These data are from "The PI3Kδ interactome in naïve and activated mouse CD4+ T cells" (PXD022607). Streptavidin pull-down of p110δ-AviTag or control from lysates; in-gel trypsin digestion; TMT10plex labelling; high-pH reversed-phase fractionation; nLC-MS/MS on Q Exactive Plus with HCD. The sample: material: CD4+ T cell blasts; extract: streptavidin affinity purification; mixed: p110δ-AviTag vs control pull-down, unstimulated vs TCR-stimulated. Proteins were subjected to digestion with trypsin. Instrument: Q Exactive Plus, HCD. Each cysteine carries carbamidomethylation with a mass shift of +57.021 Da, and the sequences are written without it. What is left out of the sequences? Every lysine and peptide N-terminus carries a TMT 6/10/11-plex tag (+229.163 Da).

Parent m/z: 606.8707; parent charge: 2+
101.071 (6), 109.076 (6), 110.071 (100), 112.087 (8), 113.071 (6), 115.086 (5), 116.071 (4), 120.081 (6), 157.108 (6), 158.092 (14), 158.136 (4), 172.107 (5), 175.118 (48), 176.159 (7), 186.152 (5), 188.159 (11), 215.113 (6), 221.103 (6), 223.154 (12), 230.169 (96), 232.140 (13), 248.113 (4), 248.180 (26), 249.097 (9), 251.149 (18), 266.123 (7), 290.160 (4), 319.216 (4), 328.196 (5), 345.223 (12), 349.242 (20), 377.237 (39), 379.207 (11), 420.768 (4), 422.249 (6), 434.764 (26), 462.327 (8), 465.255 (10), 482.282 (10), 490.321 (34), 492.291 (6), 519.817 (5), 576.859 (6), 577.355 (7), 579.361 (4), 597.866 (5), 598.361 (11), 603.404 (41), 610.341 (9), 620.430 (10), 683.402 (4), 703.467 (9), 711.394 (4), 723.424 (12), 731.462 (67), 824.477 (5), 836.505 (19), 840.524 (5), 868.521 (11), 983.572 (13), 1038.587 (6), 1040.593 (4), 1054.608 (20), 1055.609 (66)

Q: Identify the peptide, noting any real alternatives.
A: FLLQHLGR [near certain, 99%]

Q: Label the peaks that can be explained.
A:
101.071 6 imm Q
109.076 6 unassigned
110.071 100 imm H
112.087 8 imm R-NH3
113.071 6 unassigned
115.086 5 unassigned
116.071 4 unassigned
120.081 6 imm F
157.108 6 y1-H2O+
158.092 14 y1-NH3+
158.136 4 unassigned
172.107 5 unassigned
175.118 48 y1+
176.159 7 unassigned
186.152 5 unassigned
188.159 11 unassigned
215.113 6 y2-NH3+
221.103 6 unassigned
223.154 12 internal HL-CO
230.169 96 cleaved tag
232.140 13 y2+
248.113 4 unassigned
248.180 26 unassigned
249.097 9 unassigned
251.149 18 internal HL
266.123 7 internal QH
290.160 4 unassigned
319.216 4 unassigned
328.196 5 y3-NH3+
345.223 12 y3+
349.242 20 a1+
377.237 39 b1+
379.207 11 internal LQH
420.768 4 unassigned
422.249 6 unassigned
434.764 26 b5++
462.327 8 a2+
465.255 10 y4-NH3+
482.282 10 y4+
490.321 34 b2+
492.291 6 internal LLQH
519.817 5 b7++
576.859 6 unassigned
577.355 7 unassigned
579.361 4 unassigned
597.866 5 precursor-H2O++
598.361 11 precursor-NH3++
603.404 41 b3+
610.341 9 y5+
620.430 10 unassigned
683.402 4 unassigned
703.467 9 a4+
711.394 4 unassigned
723.424 12 y6+
731.462 67 b4+
824.477 5 unassigned
836.505 19 y7+
840.524 5 a5+
868.521 11 b5+
983.572 13 unassigned
1038.587 6 unassigned
1040.593 4 unassigned
1054.608 20 unassigned
1055.609 66 unassigned

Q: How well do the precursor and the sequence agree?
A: The calculated m/z equals 606.8744; accordingly, the error equals -6.0 ppm.

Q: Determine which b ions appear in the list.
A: b1, b2, b3, b4, b5 and b7.

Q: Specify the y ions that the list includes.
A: y1, y2, y3, y4, y5, y6 and y7.